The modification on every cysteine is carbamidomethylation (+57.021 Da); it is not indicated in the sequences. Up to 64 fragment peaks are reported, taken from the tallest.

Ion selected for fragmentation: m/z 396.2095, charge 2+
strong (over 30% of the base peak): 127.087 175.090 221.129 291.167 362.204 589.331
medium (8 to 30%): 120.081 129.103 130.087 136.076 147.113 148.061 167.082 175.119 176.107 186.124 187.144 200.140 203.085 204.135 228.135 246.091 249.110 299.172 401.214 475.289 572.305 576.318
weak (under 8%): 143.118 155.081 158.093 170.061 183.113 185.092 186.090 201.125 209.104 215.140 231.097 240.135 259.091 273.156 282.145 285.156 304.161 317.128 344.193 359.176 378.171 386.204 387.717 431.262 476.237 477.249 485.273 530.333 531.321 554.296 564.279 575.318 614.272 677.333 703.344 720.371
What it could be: {"AMNLASGK": "99%"}
Modifications: none | Elemental formula: C32H58N10O11S | Theoretical neutral mass: 790.4007 Da | Precursor error: +4.7 ppm | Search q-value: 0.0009
Fragment matches:
- 129.103: y1-H2O
- 130.087: y1-NH3
- 147.113: y1
- 175.090: a2
- 186.124: y2-H2O
- 203.085: b2
- 204.135: y2
- 273.156: y3-H2O
- 291.167: y3
- 299.172: int. NLA
- 317.128: b3
- 344.193: y4-H2O
- 359.176: int. MNL
- 362.204: y4
- 386.204: int. NLAS
- 475.289: y5
- 572.305: y6-NH3
- 589.331: y6
- 703.344: y7-NH3
- 720.371: y7

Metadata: The sample was obtained from Moorella thermoacetica ATCC 39073. Experimental condition: strain: ATCC 39073. Proteins were digested with trypsin. Spectra were recorded on Orbitrap Fusion Lumos using HCD fragmentation.